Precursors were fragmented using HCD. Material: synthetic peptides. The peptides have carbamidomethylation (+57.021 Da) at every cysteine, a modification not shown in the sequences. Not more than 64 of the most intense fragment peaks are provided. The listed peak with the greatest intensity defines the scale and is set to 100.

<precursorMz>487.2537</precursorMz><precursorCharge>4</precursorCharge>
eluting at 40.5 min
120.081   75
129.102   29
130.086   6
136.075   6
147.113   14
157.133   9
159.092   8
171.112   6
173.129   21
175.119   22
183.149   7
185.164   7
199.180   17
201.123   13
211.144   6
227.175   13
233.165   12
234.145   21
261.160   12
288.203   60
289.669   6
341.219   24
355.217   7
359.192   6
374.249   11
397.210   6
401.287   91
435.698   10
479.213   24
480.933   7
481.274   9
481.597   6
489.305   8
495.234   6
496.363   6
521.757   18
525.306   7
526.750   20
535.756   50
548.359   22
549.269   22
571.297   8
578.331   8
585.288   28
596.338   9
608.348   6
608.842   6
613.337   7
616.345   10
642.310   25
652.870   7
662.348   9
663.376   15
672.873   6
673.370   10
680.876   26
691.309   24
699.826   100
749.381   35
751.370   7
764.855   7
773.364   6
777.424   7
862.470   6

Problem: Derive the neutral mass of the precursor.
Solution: (m/z − 1.00728) × 4 = 1944.986 Da.

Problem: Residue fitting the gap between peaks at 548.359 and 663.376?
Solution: Delta = 115.017; match: aspartate (D) (residue mass 115.027).

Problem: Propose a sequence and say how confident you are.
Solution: SICSRHESLVNDFLLR (confident, 99%)

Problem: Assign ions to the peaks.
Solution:
175.119 y1
288.203 y2
401.287 y3
548.359 y4
663.376 y5
777.424 y6
201.123 b2
435.698 b7^2+
479.213 b8^2+
535.756 b9^2+
585.288 b10^2+
642.310 b11^2+
699.826 b12^2+
773.364 b13^2+
526.750 b9-18^2+
691.309 b12-17^2+
173.129 a2
199.180 int. LL-28
227.175 int. LL
233.165 int. FL-28
261.160 int. FL
120.081 imm F

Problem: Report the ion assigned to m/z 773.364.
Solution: m/z 773.364: b13^2+, the first 13 residues (SICSRHESLVNDF), charge 2+.

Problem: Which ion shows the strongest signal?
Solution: The annotation at m/z 699.826 is b12^2+, which stands for the first 12 residues (SICSRHESLVND), charge 2+.

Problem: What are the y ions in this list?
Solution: y1, y2, y3, y4, y5 and y6.